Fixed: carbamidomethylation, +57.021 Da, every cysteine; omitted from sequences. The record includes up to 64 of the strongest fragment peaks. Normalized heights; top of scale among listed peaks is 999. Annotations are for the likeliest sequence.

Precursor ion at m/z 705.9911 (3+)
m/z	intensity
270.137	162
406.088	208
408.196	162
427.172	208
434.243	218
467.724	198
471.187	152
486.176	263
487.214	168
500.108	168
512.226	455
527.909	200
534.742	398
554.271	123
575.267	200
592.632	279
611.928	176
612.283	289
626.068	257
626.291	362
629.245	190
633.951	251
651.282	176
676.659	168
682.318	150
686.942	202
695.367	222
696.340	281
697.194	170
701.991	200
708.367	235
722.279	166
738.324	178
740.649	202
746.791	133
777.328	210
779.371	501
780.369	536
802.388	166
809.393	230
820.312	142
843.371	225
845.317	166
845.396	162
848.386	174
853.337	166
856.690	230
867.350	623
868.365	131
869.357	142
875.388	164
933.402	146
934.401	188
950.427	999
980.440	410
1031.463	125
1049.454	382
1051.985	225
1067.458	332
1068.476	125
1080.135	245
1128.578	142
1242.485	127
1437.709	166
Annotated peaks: 682.318 [y6]; 779.371 [y7]; 950.427 [y9]; 512.226 [b4]; 738.324 [b6]; 867.350 [b7]; 980.440 [b8]; 1067.458 [b9]; 612.283 [b11²⁺]; 408.196 [y3-NH3]; 875.388 [y8-H2O]; 933.402 [y9-NH3]; 1049.454 [b9-H2O]
Interpretation: TIHCPEELSVGNPEGAFMK [fairly confident, 90%]
Modified residues: only the fixed ones | Monoisotopic mass: 2114.9765 Da | Precursor error: -11.8 ppm | Explained intensity: 32% | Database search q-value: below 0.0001 | Observed mass: 2114.951 Da | Cleavage: one end was not made by the enzyme | Stretches of unproven order: T1-C4, P5-E6, E14-K19

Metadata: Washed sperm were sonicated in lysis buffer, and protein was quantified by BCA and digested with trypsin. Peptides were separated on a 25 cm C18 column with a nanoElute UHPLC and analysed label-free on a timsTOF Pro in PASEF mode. Recorded for this sample: organism: Macaca fascicularis; material: sperm. Enzyme used for proteolysis: trypsin. Instrument: timsTOF Pro.